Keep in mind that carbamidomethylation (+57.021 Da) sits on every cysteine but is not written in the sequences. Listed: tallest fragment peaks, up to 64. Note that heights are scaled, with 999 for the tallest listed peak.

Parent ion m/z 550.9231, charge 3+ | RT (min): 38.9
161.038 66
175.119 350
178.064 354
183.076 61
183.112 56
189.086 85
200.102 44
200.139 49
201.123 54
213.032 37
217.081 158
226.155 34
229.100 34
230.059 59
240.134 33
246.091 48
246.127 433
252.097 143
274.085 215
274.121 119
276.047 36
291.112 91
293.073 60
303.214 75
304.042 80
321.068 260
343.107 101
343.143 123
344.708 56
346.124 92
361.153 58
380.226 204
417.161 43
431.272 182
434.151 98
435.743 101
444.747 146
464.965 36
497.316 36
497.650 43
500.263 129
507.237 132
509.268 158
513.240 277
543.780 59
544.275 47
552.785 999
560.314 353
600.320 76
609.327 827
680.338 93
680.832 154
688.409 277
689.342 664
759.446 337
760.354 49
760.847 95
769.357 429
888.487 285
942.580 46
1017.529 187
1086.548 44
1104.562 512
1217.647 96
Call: (ac)-ACCLSEEAKEQKR
Confidence in the match: near certain, 99%
PTMs: acetylation on the N-terminus
Calculated monoisotopic mass: 1649.7501 Da
Precursor mass error: -1.6 ppm
Bond coverage: 12 of 12
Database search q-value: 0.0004
Observed mass: 1649.747 Da
Explained peaks:
161.038 66 unknown
175.119 350 y(1)
178.064 354 unknown
183.076 61 unknown
183.112 56 int LS-H2O
189.086 85 int SE-CO
200.102 44 unknown
200.139 49 int AK
201.123 54 int LS
213.032 37 unknown
217.081 158 int SE
226.155 34 unknown
229.100 34 unknown
230.059 59 unknown
240.134 33 unknown
246.091 48 a(2)
246.127 433 int CL-CO
252.097 143 unknown
274.085 215 b(2)
274.121 119 int CL
276.047 36 unknown
291.112 91 unknown
293.073 60 int CC-CO
303.214 75 y(2)
304.042 80 unknown
321.068 260 int CC
343.107 101 unknown
343.143 123 int CLS-H2O
344.708 56 y(5)++
346.124 92 int SEE
361.153 58 int CLS
380.226 204 y(6)++
417.161 43 int SEEA
431.272 182 y(3)
434.151 98 int CCL
435.743 101 y(7)-H2O++
444.747 146 y(7)++
464.965 36 unknown
497.316 36 unknown
497.650 43 unknown
500.263 129 y(8)-H2O++
507.237 132 unknown
509.268 158 y(8)++
513.240 277 y(12)+++
543.780 59 y(9)-H2O++
544.275 47 y(9)-NH3++
552.785 999 y(9)++
560.314 353 y(4)
600.320 76 y(10)-H2O++
609.327 827 y(10)++
680.338 93 y(11)-H2O++
680.832 154 y(11)-NH3++
688.409 277 y(5)
689.342 664 y(11)++
759.446 337 y(6)
760.354 49 y(12)-H2O++
760.847 95 y(12)-NH3++
769.357 429 y(12)++
888.487 285 y(7)
942.580 46 unknown
1017.529 187 y(8)
1086.548 44 y(9)-H2O
1104.562 512 y(9)
1217.647 96 y(10)

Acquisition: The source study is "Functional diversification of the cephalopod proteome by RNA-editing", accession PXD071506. Species listed for the study: Homo sapiens and Doryteuthis pealeii. The protease used was trypsin. MS instrument: Orbitrap Exploris 480 | fragmentation: HCD.